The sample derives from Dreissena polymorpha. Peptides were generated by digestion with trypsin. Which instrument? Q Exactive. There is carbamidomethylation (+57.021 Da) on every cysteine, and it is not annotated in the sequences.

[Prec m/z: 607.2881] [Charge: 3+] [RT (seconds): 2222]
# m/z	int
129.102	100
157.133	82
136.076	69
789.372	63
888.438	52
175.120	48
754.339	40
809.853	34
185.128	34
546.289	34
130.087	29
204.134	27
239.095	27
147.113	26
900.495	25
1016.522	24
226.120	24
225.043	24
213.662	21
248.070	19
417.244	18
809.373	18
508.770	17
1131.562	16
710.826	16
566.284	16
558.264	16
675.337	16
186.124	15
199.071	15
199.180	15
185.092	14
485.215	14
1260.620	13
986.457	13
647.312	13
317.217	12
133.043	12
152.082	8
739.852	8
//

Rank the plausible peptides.
ALQSCEDKVNEELER [99%]

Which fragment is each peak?
157.133 (a2) | 789.372 (y6) | 888.438 (y7) | 175.120 (y1) | 754.339 (y12^2+) | 809.853 (y13-NH3^2+) | 185.128 (b2) | 546.289 (y4) | 1016.522 (y8) | 248.070 (int(SC)) | 417.244 (y3) | 809.373 (y13-H2O^2+) | 508.770 (y8^2+) | 1131.562 (y9) | 710.826 (y11^2+) | 566.284 (y9^2+) | 675.337 (y5) | 1260.620 (y10) | 133.043 (immonium C(cam))

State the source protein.
RING-type E3 ubiquitin transferase (DPMN_168917, A0A9D4F6G9), residues 223 to 237.

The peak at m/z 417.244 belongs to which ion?
m/z 417.244 is assigned as y3, that is, the last 3 residues (LER), charge 1+.

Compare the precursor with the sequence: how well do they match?
With a calculated m/z of 607.2879, the error comes to +0.4 ppm.